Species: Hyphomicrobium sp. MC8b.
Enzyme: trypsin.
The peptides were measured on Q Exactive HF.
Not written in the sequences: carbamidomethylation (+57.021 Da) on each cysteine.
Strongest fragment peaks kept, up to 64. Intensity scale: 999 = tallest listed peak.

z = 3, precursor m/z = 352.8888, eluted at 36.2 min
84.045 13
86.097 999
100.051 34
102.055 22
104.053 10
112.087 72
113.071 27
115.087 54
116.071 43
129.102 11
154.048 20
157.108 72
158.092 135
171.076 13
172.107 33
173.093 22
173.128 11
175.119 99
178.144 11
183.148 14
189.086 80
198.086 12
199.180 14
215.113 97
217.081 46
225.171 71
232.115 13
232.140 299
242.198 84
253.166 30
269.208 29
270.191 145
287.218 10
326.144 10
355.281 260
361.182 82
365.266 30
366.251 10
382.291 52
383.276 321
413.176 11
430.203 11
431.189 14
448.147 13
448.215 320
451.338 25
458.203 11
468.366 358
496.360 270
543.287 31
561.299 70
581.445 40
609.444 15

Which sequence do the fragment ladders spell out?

Since the precursor at m/z 352.8888 has charge 3+, its neutral mass is 1055.645 Da.

We read the y series from the C-terminus, starting from water plus a proton (19.018):
y1 175.119: +156.101 = R
y2 232.140: +57.021 = G
y3 361.182: +129.042 = E
y4 448.215: +87.033 = S
y5 561.299: +113.084 = L/I
Subtract the last y ion from the whole peptide (MH+): 495.35 = a stretch of undetermined residues

b series | from N-terminus | start H+ (1.007):
b2 270.191: +269.184 = possibly L/I + R (order not shown)
b3 383.276: +113.085 = L/I
b4 496.360: +113.084 = L/I
b5 609.444: +113.084 = L/I

What the steps support is (269.184 Da)LLLSEGR; they leave the rest open. Leu and Ile weigh the same, so both are written L.

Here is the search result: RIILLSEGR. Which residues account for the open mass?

RI weighs 269.185, for the gap of 269.184.
Whole peptide: calculated 1055.645 Da, measured 1055.645.

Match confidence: 0.99
Fragment annotation:
- immonium L/I, 86.097
- a_4, 468.366
- b_3, 383.276
- y_4, 448.215
- y_2, 232.140
- b_4, 496.360
- a_3, 355.281
- b_2, 270.191
- y_1-NH3, 158.092
- y_1, 175.119
- y_2-NH3, 215.113
- a_2, 242.198
- y_3, 361.182
- int. SE-CO, 189.086
- y_1-H2O, 157.108
- immonium R-NH3, 112.087
- y_5, 561.299
- int. SE, 217.081
- a_5, 581.445
- y_5-H2O, 543.287
- b_2-NH3, 253.166
- b_3-H2O, 365.266
- immonium E, 102.055
- b_5, 609.444
- y_4-NH3, 431.189
- immonium E-H2O, 84.045
- y_4-H2O, 430.203
- b_3-NH3, 366.251